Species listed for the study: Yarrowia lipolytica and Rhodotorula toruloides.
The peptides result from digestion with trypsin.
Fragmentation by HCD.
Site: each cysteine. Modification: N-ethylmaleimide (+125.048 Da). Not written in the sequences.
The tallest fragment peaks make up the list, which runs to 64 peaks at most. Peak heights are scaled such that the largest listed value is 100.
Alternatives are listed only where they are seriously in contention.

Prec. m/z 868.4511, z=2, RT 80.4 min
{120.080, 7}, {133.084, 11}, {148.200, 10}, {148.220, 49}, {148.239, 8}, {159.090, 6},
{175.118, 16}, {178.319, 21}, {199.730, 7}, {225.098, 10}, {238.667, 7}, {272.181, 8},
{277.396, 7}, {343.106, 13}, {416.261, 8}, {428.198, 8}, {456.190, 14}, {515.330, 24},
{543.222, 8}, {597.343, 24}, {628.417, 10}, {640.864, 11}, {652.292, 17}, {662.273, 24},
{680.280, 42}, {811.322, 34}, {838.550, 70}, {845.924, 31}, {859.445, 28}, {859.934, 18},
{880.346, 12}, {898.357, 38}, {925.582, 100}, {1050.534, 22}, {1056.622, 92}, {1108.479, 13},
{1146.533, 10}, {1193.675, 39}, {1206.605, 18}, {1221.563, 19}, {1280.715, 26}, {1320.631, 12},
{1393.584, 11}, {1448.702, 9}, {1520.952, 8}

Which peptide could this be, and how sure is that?
CNISHMSPLIVQIR
Match probability: 99%
Competing matches: -

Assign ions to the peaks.
* 175.118 = y_1+
* 416.261 = y_3+
* 515.330 = y_4+
* 628.417 = y_5+
* 838.550 = y_7+
* 925.582 = y_8+
* 1056.622 = y_9+
* 1193.675 = y_10+
* 597.343 = y_10++
* 1280.715 = y_11+
* 640.864 = y_11++
* 343.106 = b_2+
* 456.190 = b_3+
* 543.222 = b_4+
* 680.280 = b_5+
* 811.322 = b_6+
* 898.357 = b_7+
* 1108.479 = b_9+
* 1221.563 = b_10+
* 1320.631 = b_11+
* 1448.702 = b_12+
* 662.273 = b_5-H2O+
* 880.346 = b_7-H2O+
* 428.198 = a_3+
* 859.445 = precursor-H2O++
* 859.934 = precursor-NH3++
* 225.098 = internal SH

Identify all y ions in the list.
y1, y3, y4, y5, y7, y8, y9, y10 and y11.

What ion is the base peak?
m/z 925.582 is y_8+: the last 8 residues (SPLIVQIR), charge 1+.

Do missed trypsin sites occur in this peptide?
The peptide contains none.

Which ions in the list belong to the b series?
b2, b3, b4, b5, b6, b7, b9, b10, b11 and b12.